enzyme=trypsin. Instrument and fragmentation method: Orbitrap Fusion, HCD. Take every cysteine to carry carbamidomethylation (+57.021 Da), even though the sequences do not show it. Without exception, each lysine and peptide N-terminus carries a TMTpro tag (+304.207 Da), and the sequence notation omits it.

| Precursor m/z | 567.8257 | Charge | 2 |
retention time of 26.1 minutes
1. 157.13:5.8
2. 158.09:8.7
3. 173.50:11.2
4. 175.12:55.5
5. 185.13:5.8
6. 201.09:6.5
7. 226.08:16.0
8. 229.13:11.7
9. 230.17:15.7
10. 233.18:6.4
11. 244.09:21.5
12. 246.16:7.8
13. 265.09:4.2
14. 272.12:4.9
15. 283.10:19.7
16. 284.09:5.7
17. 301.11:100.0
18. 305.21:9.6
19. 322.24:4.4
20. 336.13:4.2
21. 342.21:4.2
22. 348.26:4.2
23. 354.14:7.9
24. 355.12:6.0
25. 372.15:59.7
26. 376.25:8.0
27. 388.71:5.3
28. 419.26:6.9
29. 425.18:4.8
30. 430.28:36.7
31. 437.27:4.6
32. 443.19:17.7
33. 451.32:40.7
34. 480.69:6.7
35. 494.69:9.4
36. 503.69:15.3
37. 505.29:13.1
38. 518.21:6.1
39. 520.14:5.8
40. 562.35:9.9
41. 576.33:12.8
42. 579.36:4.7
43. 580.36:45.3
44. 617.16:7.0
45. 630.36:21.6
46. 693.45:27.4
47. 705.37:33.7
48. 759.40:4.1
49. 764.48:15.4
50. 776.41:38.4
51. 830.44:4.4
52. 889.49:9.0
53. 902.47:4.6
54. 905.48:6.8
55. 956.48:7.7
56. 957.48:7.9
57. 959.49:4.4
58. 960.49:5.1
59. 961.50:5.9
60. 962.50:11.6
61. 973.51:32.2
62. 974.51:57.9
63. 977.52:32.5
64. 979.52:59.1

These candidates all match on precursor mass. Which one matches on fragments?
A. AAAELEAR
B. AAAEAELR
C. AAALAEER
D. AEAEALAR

Option: D; peptide: AEAEALAR.

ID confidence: 99%
Identified fragments: 158.09 -> y1-NH3 | 175.12 -> y1 | 229.13 -> y2-NH3 | 246.16 -> y2 | 272.12 -> int(AEA) | 305.21 -> whole tag | 342.21 -> y3-NH3 | 348.26 -> a1 | 376.25 -> b1 | 430.28 -> y4 | 505.29 -> b2 | 576.33 -> b3 | 630.36 -> y6 | 705.37 -> b4 | 759.40 -> y7 | 776.41 -> b5 | 889.49 -> b6